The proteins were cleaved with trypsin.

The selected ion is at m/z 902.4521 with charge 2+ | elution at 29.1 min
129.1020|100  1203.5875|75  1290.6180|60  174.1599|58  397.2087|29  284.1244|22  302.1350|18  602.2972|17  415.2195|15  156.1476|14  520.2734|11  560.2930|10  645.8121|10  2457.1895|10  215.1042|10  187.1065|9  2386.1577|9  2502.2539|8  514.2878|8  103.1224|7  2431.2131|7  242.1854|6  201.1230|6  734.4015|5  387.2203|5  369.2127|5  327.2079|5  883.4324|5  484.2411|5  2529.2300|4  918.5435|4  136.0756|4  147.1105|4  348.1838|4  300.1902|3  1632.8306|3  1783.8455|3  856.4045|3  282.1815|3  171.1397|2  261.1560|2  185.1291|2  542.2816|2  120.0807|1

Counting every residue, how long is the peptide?
The peptide is 19 residues long.

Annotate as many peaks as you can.
147.1105 (y1 +K); 261.1560 (y3 +GG); 520.2734 (y6 +TAS); 734.4015 (y8 +TI); 1203.5875 (y13); 602.2972 (y13 2+); 1290.6180 (y14 +S); 645.8121 (y14 2+); 215.1042 (b2 +DV); 302.1350 (b3 +S); 415.2195 (b4 +I); 514.2878 (b5 +V); 129.1020 (y1-H2O); 284.1244 (b3-H2O); 397.2087 (b4-H2O); 187.1065 (a2); 201.1230 (internal SI); 282.1815 (internal VSI-H2O); 300.1902 (internal VSI)

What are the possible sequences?
* DVSIVSPEGGETITASGGK (confidence 0.99)

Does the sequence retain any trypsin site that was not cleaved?
No site was missed.

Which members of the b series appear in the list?
b2, b3, b4 and b5.

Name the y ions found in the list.
y1, y3, y6, y8, y13 and y14.

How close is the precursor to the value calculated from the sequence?
m/z (calc) = 902.4522; error = -0.1 ppm.